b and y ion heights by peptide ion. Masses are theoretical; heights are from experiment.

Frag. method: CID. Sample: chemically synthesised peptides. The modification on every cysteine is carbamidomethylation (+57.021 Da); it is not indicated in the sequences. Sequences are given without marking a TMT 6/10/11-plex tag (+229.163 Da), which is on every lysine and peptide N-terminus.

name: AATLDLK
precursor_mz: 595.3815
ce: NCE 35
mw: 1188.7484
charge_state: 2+
mz_array: [301.21, 372.24, 376.28, 445.28, 473.29, 489.36, 604.39, 701.40, 717.47, 814.49, 818.52, 889.56]
intensity_array: [0.12, 0.11, 0.15, 0.02, 0.11, 1.00, 0.10, 0.91, 0.09, 0.08, 0.15, 0.16]
annotation: ["b1", "b2", "y1", "y6²⁺", "b3", "y2", "y3", "b5", "y4", "b6", "y5", "y6"]

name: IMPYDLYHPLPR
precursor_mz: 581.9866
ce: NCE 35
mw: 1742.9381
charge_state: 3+
mz_array: [241.66, 272.17, 310.19, 343.25, 385.26, 391.72, 448.26, 474.29, 482.31, 505.77, 571.35, 619.37, 631.83, 635.83, 680.35, 701.35, 734.41, 736.89, 782.43, 849.44, 895.51, 962.52, 1010.54, 1125.59]
intensity_array: [0.01, 0.04, 0.16, 0.02, 0.02, 0.02, 0.13, 0.10, 1.00, 0.02, 0.02, 0.25, 0.24, 0.03, 0.02, 0.03, 0.02, 0.06, 0.08, 0.30, 0.01, 0.16, 0.01, 0.25]
annotation: ["y4²⁺", "y2", "y5²⁺", "b1", "y3", "y6²⁺", "y7²⁺", "b2", "y4", "y8²⁺", "b3", "y5", "b8²⁺", "y10²⁺", "b9²⁺", "y11²⁺", "b4", "b10²⁺", "y6", "b5", "y7", "b6", "y8", "b7"]

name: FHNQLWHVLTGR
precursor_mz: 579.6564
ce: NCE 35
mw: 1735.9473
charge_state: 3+
mz_array: [175.12, 232.14, 257.65, 314.67, 333.19, 341.70, 377.24, 378.70, 435.25, 446.27, 491.29, 514.30, 528.28, 545.34, 555.31, 596.81, 612.34, 628.34, 646.35, 680.87, 682.40, 702.89, 753.41, 756.40, 781.93, 868.48, 869.48, 981.56, 1055.56]
intensity_array: [0.04, 0.02, 0.01, 0.08, 0.06, 0.28, 0.08, 1.00, 0.67, 0.51, 0.06, 0.28, 0.25, 0.57, 0.34, 0.54, 0.07, 0.10, 0.41, 0.05, 0.64, 0.09, 0.07, 0.09, 0.10, 0.33, 0.36, 0.09, 0.15]
annotation: ["y1", "y2", "b2²⁺", "b3²⁺", "y3", "y6²⁺", "b1", "b4²⁺", "b5²⁺", "y4", "y8²⁺", "b2", "b6²⁺", "y5", "y9²⁺", "b7²⁺", "y10²⁺", "b3", "b8²⁺", "y11²⁺", "y6", "b9²⁺", "b10²⁺", "b4", "b11²⁺", "y7", "b5", "y8", "b6"]

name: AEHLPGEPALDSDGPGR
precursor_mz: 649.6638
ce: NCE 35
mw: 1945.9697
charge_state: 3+
mz_array: [284.16, 301.21, 340.70, 386.21, 389.23, 408.70, 417.74, 430.25, 482.26, 492.74, 501.24, 530.78, 557.26, 566.30, 567.31, 588.27, 622.85, 634.30, 680.39, 690.84, 703.30, 723.87, 781.39, 809.90, 816.38, 887.42, 963.51, 984.47, 1113.52, 1170.54, 1267.59]
intensity_array: [0.19, 0.01, 0.06, 0.23, 0.01, 0.02, 0.04, 0.06, 0.50, 0.20, 0.02, 0.04, 0.01, 0.13, 0.36, 0.12, 0.10, 0.77, 1.00, 0.11, 0.13, 0.01, 0.26, 0.01, 0.11, 0.05, 0.17, 0.48, 0.02, 0.03, 0.07]
annotation: ["b3²⁺", "b1", "b4²⁺", "y4", "b5²⁺", "y8²⁺", "b6²⁺", "b2", "b7²⁺", "y10²⁺", "y5", "b8²⁺", "y11²⁺", "b9²⁺", "b3", "y6", "b10²⁺", "y13²⁺", "b4", "y14²⁺", "y7", "b12²⁺", "b13²⁺", "b14²⁺", "y8", "y9", "b7", "y10", "y11", "y12", "y13"]

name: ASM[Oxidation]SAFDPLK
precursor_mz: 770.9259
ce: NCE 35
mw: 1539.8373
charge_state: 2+
mz_array: [301.21, 376.28, 586.41, 622.31, 693.34, 701.44, 840.41, 848.51, 919.55, 955.44, 1006.58, 1165.58, 1240.64]
intensity_array: [0.02, 0.08, 1.00, 0.01, 0.03, 0.03, 0.03, 0.02, 0.01, 0.67, 0.02, 0.03, 0.01]
annotation: ["b1", "y1", "y3", "b4", "b5", "y4", "b6", "y5", "y6", "b7", "y7", "b9", "y9"]

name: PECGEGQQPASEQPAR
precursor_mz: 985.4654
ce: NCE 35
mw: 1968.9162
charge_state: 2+
mz_array: [327.22, 343.21, 428.22, 456.27, 471.27, 600.31, 616.30, 673.32, 687.34, 758.38, 802.36, 855.43, 859.38, 987.44, 1111.55, 1115.50, 1168.57, 1212.55, 1283.59, 1297.61, 1354.63, 1370.62, 1499.66, 1514.67, 1627.72, 1643.71, 1724.77, 1795.81]
intensity_array: [0.01, 0.09, 0.08, 0.27, 0.21, 0.06, 0.14, 0.13, 0.17, 0.07, 0.64, 0.93, 0.16, 0.08, 0.06, 1.00, 0.70, 0.04, 0.21, 0.09, 0.23, 0.07, 0.33, 0.30, 0.23, 0.04, 0.02, 0.13]
annotation: ["b1", "y3", "y8²⁺", "b2", "y4", "y5", "b3", "b4", "y6", "y7", "b5", "y8", "b6", "b7", "y10", "b8", "y11", "b9", "b10", "y12", "y13", "b11", "b12", "y14", "b13", "y15", "b14", "b15"]

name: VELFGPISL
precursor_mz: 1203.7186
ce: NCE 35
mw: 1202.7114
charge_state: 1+
mz_array: [429.27, 458.28, 486.29, 571.37, 633.36, 718.43, 746.44, 775.46, 872.51, 985.59, 1072.62]
intensity_array: [0.02, 0.86, 0.02, 0.95, 0.02, 1.00, 0.02, 0.79, 0.11, 0.35, 0.25]
annotation: ["y4", "b2", "y5", "b3", "y6", "b4", "y7", "b5", "b6", "b7", "b8"]

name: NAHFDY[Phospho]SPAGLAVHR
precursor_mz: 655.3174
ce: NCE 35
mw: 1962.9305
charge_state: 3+
mz_array: [241.65, 276.66, 312.18, 326.70, 344.21, 350.19, 362.22, 407.71, 411.25, 415.25, 454.26, 482.28, 529.22, 552.31, 572.74, 575.77, 595.37, 621.26, 633.29, 685.29, 699.38, 706.82, 723.43, 741.83, 775.35, 777.35, 810.87, 814.40, 820.48, 826.89, 895.42, 907.51, 1057.43, 1144.47, 1150.54, 1265.57, 1652.77]
intensity_array: [0.02, 0.07, 0.10, 0.02, 0.10, 0.05, 0.05, 0.29, 0.48, 0.13, 0.09, 0.35, 0.48, 0.42, 0.85, 0.25, 0.27, 0.17, 1.00, 0.40, 0.16, 0.16, 0.21, 0.28, 0.07, 0.30, 0.09, 0.13, 0.94, 0.04, 0.39, 0.21, 0.07, 0.11, 0.09, 0.04, 0.02]
annotation: ["y4²⁺", "b3²⁺", "y2", "y6²⁺", "b1", "b4²⁺", "y7²⁺", "b5²⁺", "y3", "b2", "y9²⁺", "y4", "b6²⁺", "b3", "b7²⁺", "y10²⁺", "y5", "b8²⁺", "y11²⁺", "b10²⁺", "b4", "y12²⁺", "y7", "b11²⁺", "y13²⁺", "b12²⁺", "y14²⁺", "b5", "y8", "b13²⁺", "b14²⁺", "y9", "b6", "b7", "y10", "y11", "b13"]

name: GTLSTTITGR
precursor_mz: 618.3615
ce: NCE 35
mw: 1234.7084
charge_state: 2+
mz_array: [175.12, 232.14, 274.16, 287.19, 324.69, 333.19, 368.20, 388.24, 446.27, 501.32, 547.32, 588.36, 648.37, 689.40, 735.40, 790.45, 848.48, 903.53, 949.53, 1004.58, 1061.60]
intensity_array: [0.08, 0.10, 0.94, 0.25, 0.02, 0.16, 0.18, 0.47, 0.20, 0.45, 0.33, 0.67, 0.27, 0.47, 0.47, 1.00, 0.75, 0.86, 0.35, 0.57, 0.82]
annotation: ["y1", "y2", "y5²⁺", "b1", "y6²⁺", "y3", "y7²⁺", "b2", "y4", "b3", "y5", "b4", "y6", "b5", "y7", "b6", "y8", "b7", "y9", "b8", "b9"]

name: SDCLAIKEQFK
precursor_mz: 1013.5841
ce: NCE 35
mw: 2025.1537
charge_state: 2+
mz_array: [317.20, 376.28, 432.23, 523.34, 569.36, 592.26, 623.87, 625.90, 651.40, 661.42, 688.39, 705.34, 717.96, 752.42, 776.38, 780.45, 797.97, 825.95, 855.49, 889.47, 1137.70, 1246.72, 1250.79, 1321.82, 1375.77, 1434.91, 1503.82, 1594.94, 1650.89, 1709.97]
intensity_array: [0.02, 0.22, 0.45, 0.20, 0.07, 0.18, 0.04, 0.08, 0.34, 0.14, 0.07, 0.24, 0.07, 0.22, 0.57, 0.40, 1.00, 0.14, 0.21, 0.48, 0.76, 0.29, 0.35, 0.33, 0.46, 0.12, 0.25, 0.56, 0.25, 0.09]
annotation: ["b1", "y1", "b2", "y2", "y5²⁺", "b3", "b7²⁺", "y6²⁺", "y3", "y7²⁺", "b8²⁺", "b4", "y8²⁺", "b9²⁺", "b5", "y4", "y9²⁺", "b10²⁺", "y10²⁺", "b6", "y5", "b7", "y6", "y7", "b8", "y8", "b9", "y9", "b10", "y10"]

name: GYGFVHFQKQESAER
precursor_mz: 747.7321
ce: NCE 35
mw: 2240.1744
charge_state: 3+
mz_array: [287.19, 375.20, 445.74, 450.26, 462.23, 507.28, 519.27, 538.80, 583.30, 591.27, 602.83, 654.34, 676.36, 719.33, 753.41, 761.93, 794.43, 825.96, 867.96, 890.47, 896.47, 934.00, 969.52, 978.00, 1034.04, 1037.54, 1076.59, 1165.60, 1204.65, 1351.72, 1488.78]
intensity_array: [0.08, 0.02, 0.24, 0.08, 0.36, 0.08, 0.06, 0.10, 0.08, 0.06, 0.08, 0.32, 0.64, 0.28, 0.38, 0.12, 0.04, 0.22, 0.08, 1.00, 0.18, 0.08, 0.14, 0.22, 0.98, 0.06, 0.08, 0.06, 0.10, 0.12, 0.02]
annotation: ["b1", "y3", "b6²⁺", "b2", "y4", "b3", "b7²⁺", "y7²⁺", "b8²⁺", "y5", "y8²⁺", "b4", "y9²⁺", "y6", "b5", "b9²⁺", "y11²⁺", "b10²⁺", "y12²⁺", "b6", "y13²⁺", "b12²⁺", "b13²⁺", "y14²⁺", "b14²⁺", "b7", "y7", "b8", "y8", "y9", "y10"]

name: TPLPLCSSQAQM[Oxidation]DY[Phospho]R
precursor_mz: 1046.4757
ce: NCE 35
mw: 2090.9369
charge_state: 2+
mz_array: [331.22, 418.15, 428.27, 504.19, 533.18, 541.35, 547.70, 591.22, 638.41, 671.23, 680.21, 727.78, 751.49, 776.30, 808.27, 832.84, 879.31, 881.37, 911.52, 998.55, 1007.37, 1085.59, 1094.40, 1181.43, 1213.64, 1284.68, 1341.46, 1412.74, 1454.54, 1551.60, 1559.78, 1664.68, 1674.80, 1761.73, 1917.83]
intensity_array: [0.43, 0.91, 0.02, 0.02, 0.07, 0.87, 0.02, 0.01, 0.04, 0.05, 0.08, 0.17, 0.31, 0.40, 0.03, 0.07, 0.28, 0.35, 0.27, 0.54, 0.16, 0.16, 0.14, 0.23, 0.28, 0.19, 0.13, 0.23, 0.14, 1.00, 0.05, 0.08, 0.58, 0.73, 0.07]
annotation: ["b1", "y2", "b2", "y7²⁺", "y3", "b3", "y8²⁺", "y9²⁺", "b4", "y10²⁺", "y4", "y11²⁺", "b5", "y12²⁺", "y5", "y13²⁺", "y6", "y14²⁺", "b6", "b7", "y7", "b8", "y8", "y9", "b9", "b10", "y10", "b11", "y11", "y12", "b12", "y13", "b13", "y14", "b14"]

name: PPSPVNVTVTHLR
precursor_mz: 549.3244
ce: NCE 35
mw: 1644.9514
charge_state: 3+
mz_array: [175.12, 213.13, 263.66, 288.20, 313.19, 363.72, 413.25, 425.26, 470.27, 511.31, 519.81, 526.31, 568.33, 608.36, 625.38, 660.38, 679.89, 707.43, 726.43, 736.43, 821.47, 825.49, 920.54, 939.54, 1021.59, 1038.61, 1120.66, 1221.70]
intensity_array: [0.02, 0.02, 0.05, 0.07, 0.07, 0.19, 0.13, 0.18, 0.18, 0.87, 0.05, 0.67, 0.06, 0.02, 0.56, 0.01, 0.07, 0.45, 1.00, 0.11, 0.47, 0.18, 0.13, 0.24, 0.03, 0.01, 0.01, 0.01]
annotation: ["y1", "y3²⁺", "y4²⁺", "y2", "y5²⁺", "y6²⁺", "y7²⁺", "y3", "y8²⁺", "b3", "y9²⁺", "y4", "y10²⁺", "b4", "y5", "y12²⁺", "b11²⁺", "b5", "y6", "b12²⁺", "b6", "y7", "b7", "y8", "b8", "y9", "b9", "b10"]

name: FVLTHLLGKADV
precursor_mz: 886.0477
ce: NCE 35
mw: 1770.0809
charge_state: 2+
mz_array: [377.24, 476.31, 527.34, 589.39, 661.41, 690.44, 697.93, 718.43, 734.48, 769.99, 827.50, 831.51, 940.58, 944.60, 1053.67, 1081.66, 1110.69, 1182.70, 1295.79, 1394.86]
intensity_array: [0.07, 0.12, 0.02, 0.13, 0.04, 0.12, 0.05, 0.18, 0.26, 0.16, 1.00, 0.19, 0.14, 0.13, 0.12, 0.16, 0.03, 0.12, 0.08, 0.04]
annotation: ["b1", "b2", "b7²⁺", "b3", "y4", "b4", "y11²⁺", "y5", "b9²⁺", "b10²⁺", "b5", "y6", "b6", "y7", "b7", "y8", "b8", "y9", "y10", "y11"]